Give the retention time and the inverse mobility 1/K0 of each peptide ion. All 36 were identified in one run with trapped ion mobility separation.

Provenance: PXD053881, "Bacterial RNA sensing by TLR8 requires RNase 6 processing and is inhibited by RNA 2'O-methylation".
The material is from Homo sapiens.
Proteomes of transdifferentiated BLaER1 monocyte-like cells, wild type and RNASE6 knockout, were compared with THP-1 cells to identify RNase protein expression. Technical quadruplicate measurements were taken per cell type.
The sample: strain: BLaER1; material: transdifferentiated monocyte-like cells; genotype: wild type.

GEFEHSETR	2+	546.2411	6.0	0.847
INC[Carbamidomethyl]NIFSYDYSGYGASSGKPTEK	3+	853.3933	59.7	1.049
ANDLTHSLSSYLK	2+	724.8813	57.1	1.021
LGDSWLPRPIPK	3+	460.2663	55.7	0.789
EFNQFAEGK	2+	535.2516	23.4	0.853
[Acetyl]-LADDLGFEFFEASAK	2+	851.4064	89.8	1.124
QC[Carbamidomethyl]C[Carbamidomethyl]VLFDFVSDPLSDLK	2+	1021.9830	90.8	1.156
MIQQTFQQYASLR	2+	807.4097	62.3	1.047
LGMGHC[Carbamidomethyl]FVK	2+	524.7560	21.2	0.870
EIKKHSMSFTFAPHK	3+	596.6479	59.6	0.825
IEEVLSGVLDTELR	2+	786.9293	78.2	1.023
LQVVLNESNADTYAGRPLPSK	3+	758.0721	52.5	0.956
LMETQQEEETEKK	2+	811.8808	8.0	1.039
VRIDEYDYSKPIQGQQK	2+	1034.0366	32.1	1.166
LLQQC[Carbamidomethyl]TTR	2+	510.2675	8.7	0.846
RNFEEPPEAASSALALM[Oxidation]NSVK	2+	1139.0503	81.8	1.230
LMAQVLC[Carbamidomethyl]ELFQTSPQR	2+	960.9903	87.8	1.137
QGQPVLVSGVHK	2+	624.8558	16.2	0.902
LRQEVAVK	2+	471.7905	7.1	0.839
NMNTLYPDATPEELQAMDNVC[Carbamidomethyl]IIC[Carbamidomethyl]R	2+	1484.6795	84.1	1.415
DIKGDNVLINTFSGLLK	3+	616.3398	88.2	0.869
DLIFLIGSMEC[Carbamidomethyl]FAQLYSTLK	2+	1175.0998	95.4	1.289
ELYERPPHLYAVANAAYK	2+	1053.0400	47.6	1.185
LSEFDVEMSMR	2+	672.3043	62.8	0.942
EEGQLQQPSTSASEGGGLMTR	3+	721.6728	30.0	0.879
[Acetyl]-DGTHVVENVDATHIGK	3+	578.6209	32.3	0.849
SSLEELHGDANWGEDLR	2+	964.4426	56.6	1.118
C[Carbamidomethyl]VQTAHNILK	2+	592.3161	11.3	0.931
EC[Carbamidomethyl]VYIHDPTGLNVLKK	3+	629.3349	50.6	0.887
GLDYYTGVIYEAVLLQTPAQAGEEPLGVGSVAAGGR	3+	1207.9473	93.0	1.151
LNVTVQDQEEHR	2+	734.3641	15.5	1.016
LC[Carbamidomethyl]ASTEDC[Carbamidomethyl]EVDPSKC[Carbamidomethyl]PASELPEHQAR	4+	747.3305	35.8	0.971
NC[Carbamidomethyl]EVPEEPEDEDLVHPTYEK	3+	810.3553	46.7	1.013
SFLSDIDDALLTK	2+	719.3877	87.3	0.988
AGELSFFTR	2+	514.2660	59.4	0.828
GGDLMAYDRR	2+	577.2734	17.9	0.900